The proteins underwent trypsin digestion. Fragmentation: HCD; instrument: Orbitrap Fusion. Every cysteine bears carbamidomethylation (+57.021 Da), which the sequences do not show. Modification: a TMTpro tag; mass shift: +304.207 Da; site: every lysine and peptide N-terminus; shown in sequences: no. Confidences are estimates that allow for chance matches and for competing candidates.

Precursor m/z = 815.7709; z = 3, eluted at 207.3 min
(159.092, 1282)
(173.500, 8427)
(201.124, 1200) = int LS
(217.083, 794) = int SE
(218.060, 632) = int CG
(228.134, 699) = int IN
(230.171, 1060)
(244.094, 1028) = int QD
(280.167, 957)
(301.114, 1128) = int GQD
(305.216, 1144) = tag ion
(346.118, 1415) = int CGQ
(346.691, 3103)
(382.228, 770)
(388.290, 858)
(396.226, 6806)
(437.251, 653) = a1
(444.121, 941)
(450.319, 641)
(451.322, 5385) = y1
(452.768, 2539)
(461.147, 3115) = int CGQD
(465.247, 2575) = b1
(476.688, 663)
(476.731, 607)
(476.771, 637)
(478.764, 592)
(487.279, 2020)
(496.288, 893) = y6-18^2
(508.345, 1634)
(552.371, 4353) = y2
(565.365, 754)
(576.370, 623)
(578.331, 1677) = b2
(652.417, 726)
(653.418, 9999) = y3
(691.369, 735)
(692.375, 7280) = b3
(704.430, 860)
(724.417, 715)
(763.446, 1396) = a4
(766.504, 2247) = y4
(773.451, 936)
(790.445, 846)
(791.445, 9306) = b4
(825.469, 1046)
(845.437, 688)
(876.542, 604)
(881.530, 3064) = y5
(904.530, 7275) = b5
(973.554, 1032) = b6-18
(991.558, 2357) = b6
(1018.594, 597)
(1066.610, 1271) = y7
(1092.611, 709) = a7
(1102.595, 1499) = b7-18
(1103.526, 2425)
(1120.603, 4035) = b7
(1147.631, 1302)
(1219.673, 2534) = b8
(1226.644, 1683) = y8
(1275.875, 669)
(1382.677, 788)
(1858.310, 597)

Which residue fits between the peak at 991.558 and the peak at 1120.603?
It works out to 129.045, which fits glutamate (E) (residue mass 129.043).

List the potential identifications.
CINVLSEVCGQDITTK (confident, 99%)

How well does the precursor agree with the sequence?
Taking 815.7706 as the calculated m/z, the error equals +0.3 ppm.

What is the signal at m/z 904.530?
That's b5 at m/z 904.530, in other words the first 5 residues (CINVL), charge 1+.

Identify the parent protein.
Serine/threonine-protein phosphatase 2A 65 kDa regulatory subunit A alpha isoform (Ppp2r1a, Q76MZ3), residues 504 to 519.